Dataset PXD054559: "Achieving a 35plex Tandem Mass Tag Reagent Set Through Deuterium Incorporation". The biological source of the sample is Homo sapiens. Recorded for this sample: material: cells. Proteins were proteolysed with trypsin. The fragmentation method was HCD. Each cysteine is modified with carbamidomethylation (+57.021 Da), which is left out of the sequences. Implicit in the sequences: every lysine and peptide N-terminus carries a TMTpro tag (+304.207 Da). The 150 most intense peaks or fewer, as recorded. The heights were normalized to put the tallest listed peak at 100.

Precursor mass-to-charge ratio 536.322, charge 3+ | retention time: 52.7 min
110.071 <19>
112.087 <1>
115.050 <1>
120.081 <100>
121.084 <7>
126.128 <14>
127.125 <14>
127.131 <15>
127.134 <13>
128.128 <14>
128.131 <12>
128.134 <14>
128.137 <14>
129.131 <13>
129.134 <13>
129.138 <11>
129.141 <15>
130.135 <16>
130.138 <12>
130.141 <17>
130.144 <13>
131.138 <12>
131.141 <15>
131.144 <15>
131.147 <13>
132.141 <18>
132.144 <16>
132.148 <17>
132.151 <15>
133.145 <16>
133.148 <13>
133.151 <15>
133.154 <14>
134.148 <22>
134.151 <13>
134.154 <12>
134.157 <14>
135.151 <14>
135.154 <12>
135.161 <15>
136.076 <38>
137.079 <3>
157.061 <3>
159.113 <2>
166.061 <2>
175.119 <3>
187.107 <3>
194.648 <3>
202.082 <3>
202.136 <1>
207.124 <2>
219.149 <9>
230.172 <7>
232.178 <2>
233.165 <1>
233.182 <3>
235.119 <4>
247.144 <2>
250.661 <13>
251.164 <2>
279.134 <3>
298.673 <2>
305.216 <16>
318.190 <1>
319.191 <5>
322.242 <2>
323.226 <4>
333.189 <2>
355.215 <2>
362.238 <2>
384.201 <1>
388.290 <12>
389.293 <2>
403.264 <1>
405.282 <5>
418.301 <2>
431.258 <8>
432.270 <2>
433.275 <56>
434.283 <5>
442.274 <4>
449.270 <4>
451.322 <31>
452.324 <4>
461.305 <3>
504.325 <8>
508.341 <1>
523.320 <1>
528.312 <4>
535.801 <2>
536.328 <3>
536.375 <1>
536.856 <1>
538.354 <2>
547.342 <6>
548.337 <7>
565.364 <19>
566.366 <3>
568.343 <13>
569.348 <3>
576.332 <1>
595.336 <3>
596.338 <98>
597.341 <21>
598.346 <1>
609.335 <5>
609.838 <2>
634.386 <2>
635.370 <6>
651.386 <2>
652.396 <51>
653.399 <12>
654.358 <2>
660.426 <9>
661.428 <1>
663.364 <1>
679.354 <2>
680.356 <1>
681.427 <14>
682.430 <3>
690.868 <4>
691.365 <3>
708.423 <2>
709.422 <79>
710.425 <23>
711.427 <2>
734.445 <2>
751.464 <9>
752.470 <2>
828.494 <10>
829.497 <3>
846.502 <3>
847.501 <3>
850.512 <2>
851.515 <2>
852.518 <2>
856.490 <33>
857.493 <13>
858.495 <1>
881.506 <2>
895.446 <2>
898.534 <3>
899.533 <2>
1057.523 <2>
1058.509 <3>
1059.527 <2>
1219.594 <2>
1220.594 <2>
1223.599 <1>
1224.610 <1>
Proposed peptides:
  QYLFVSNK (confidence 99%)
Modifications: only the fixed ones | Chemical formula: C63[13C]14H121N13[15N]4O19 | Theoretical neutral mass: 1605.9376 Da | Intensity explained: 84% | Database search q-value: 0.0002 | Protein match: Conserved oligomeric Golgi complex subunit 3 (COG3, Q96JB2) | Residues: 161-168 | Species: Homo sapiens | Residues whose order the peaks leave open: none
Fragment assignments: 120.081: F immonium | 596.338: b(2) | 709.422: b(3) | 433.275: b(1) | 652.396: y(3) | 136.076: Y immonium | 856.490: b(4) | 451.322: y(1) | 710.425: b(3) M+1 | 134.148: reporter | 597.341: b(2) M+1 | 565.364: y(2) | 132.141: reporter | 132.148: reporter | 130.141: reporter | 133.145: reporter | 305.216: cleaved tag | 132.144: reporter | 130.135: reporter | 131.141: reporter | 129.141: reporter | 131.144: reporter | 133.151: reporter | 127.131: reporter | 132.151: reporter | 135.161: reporter | 128.137: reporter | 128.128: reporter | 128.134: reporter | 133.154: reporter | 127.125: reporter | 126.128: reporter | 681.427: a(3) | 134.157: reporter | 135.151: reporter | 130.144: reporter | 129.134: reporter | 131.147: reporter | 133.148: reporter | 134.151: reporter | 857.493: b(4) M+1 | 127.134: reporter | 129.131: reporter | 568.343: a(2) | 135.154: reporter | 131.138: reporter | 134.154: reporter | 130.138: reporter | 653.399: y(3) M+1 | 128.131: reporter | 129.138: reporter | 828.494: a(4) | 751.464: y(4) | 219.149: FV-CO internal | 121.084: F immonium M+1 | 548.337: y(2)-NH3 | 635.370: y(3)-NH3 | 405.282: a(1) | 452.324: y(1) M+1 | 187.107: VS internal | 682.430: a(3) M+1 | 829.497: a(4) M+1 | 566.366: y(2) M+1 | 137.079: Y immonium M+1 | 202.082: SN internal | 898.534: y(5) | 569.348: a(2) M+1 | 159.113: VS-CO internal | 247.144: FV internal | 734.445: y(4)-NH3 | 752.470: y(4) M+1 | 634.386: y(3)-H2O | 711.427: b(3) M+2 | 881.506: y(5)-NH3 | 899.533: y(5) M+1 | 598.346: b(2) M+2 | 318.190: y(3)-NH3++ | 858.495: b(4) M+2